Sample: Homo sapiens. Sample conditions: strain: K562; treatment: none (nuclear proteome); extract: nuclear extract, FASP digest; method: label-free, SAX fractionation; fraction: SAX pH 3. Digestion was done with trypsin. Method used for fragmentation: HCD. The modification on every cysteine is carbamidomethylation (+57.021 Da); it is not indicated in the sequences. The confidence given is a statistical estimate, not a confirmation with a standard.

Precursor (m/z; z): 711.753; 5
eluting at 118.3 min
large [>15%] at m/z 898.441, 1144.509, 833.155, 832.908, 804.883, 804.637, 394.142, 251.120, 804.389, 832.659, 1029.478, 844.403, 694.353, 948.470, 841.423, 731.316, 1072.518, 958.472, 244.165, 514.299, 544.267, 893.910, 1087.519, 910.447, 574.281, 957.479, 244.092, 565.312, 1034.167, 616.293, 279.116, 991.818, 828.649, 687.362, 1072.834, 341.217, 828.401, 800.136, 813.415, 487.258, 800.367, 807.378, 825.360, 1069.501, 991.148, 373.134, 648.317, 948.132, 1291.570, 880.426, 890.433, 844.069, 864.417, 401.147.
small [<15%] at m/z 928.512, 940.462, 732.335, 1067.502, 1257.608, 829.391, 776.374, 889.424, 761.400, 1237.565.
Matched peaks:
y2: 244.165
y4: 487.258
y5: 616.293
y6: 731.316
y7: 844.403
y9: 1087.519
y9++: 544.267
y15++: 893.910
y23+++: 910.447
y24+++: 948.132
y25+++: 991.148
y26+++: 1034.167
b3: 341.217
y9-H2O: 1069.501
y24+++ isotope: 948.470
Suggested sequence: NLINEELSLKDELEKNENLNDDKLDEENPK (0.90)
Formula: C149H244N40O60; Calculated monoisotopic mass: 3553.7271 Da; From protein: AT-rich interactive domain-containing protein 4A (ARID4A, P29374); Residues whose order the peaks leave open: N1-I3, S8-K15, N16-D21, D22-K23, E27-N28, P29-K30